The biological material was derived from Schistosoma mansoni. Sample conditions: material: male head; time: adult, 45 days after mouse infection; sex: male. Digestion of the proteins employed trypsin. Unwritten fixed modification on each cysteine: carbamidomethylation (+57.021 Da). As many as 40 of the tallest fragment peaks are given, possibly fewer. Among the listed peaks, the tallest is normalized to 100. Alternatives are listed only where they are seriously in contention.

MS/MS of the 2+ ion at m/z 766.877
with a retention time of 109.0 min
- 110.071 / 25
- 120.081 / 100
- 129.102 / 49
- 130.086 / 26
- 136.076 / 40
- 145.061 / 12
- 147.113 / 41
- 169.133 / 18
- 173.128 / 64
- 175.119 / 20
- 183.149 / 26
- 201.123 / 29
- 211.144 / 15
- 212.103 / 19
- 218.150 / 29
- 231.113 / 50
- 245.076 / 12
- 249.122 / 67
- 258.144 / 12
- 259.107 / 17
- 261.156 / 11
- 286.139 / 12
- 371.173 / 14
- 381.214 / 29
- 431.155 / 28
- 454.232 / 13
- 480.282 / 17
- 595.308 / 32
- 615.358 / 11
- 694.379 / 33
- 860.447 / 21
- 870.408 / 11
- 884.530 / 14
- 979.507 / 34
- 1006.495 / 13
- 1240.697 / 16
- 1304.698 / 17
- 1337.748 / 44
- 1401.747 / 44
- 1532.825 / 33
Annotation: 147.113 is y1+; 218.150 is y2+; 860.447 is y8+; 201.123 is b2+; 129.102 is y1-H2O+; 130.086 is y1-NH3+; 173.128 is a2+
Candidate peptides:
* SLEDEVNEAQSLAK (90%)
PTMs: none; Cleavages seen: 4 of 13; Protein: Tropomyosin, putative (G4M1N6); Species: Schistosoma mansoni; Residues the ladder does not order: S1-L2, E3-V6, N7-L12